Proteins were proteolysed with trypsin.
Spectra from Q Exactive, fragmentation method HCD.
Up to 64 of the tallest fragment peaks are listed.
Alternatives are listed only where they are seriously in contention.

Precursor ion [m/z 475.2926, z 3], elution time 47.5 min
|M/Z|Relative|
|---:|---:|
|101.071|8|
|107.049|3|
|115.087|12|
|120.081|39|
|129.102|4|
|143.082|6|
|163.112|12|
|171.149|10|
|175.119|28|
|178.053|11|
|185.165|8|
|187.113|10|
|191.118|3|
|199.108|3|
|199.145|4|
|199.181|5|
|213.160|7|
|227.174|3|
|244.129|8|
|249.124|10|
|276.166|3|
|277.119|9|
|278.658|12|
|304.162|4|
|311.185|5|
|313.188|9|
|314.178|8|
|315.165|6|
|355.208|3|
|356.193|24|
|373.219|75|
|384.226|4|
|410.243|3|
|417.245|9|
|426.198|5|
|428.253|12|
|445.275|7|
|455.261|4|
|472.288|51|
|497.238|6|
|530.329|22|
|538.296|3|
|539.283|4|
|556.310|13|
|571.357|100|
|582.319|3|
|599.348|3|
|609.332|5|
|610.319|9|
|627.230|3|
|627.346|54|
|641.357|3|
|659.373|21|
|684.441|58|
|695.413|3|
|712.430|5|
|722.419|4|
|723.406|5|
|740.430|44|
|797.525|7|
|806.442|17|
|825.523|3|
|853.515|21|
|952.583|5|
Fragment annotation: imm. Q at 101.071, VV-CO internal at 171.149, y1 at 175.119, IV-CO internal at 185.165, y3++ at 187.113, PT internal at 199.108, VV internal at 199.145, LI-CO internal at 199.181, IV internal at 213.160, LI internal at 227.174, b2 at 244.129, y2 at 276.166, b5++ at 278.658, AIQ internal at 313.188, b6++ at 314.178, b3 at 315.165, y3-H2O at 355.208, y3-NH3 at 356.193, y3 at 373.219, AIQA internal at 384.226, b4-H2O at 410.243, b4 at 428.253, y4-NH3 at 455.261, y4 at 472.288, b5-H2O at 538.296, b5-NH3 at 539.283, b5 at 556.310, y5 at 571.357, a6 at 599.348, b6-H2O at 609.332, b6-NH3 at 610.319, b6 at 627.346, y6 at 684.441, b7-H2O at 722.419, b7-NH3 at 723.406, b7 at 740.430, y7 at 797.525, a8 at 825.523, b8 at 853.515, b9 at 952.583
Candidate: KDAIQALIVVPTR
Estimated probability: 99%
Close rivals: none close
Modified residues: none | Chemical formula: C64H114N18O18 | Precursor error: +0.1 ppm | Intensity explained: 75% | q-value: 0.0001 | Order not shown by the fragments: K1-D2
Probably co-isolated: AAFELLER (2+), giving b2 at 143.082, y2 at 304.162, y3 at 417.245, y4 at 530.329, y5 at 659.373, y6 at 806.442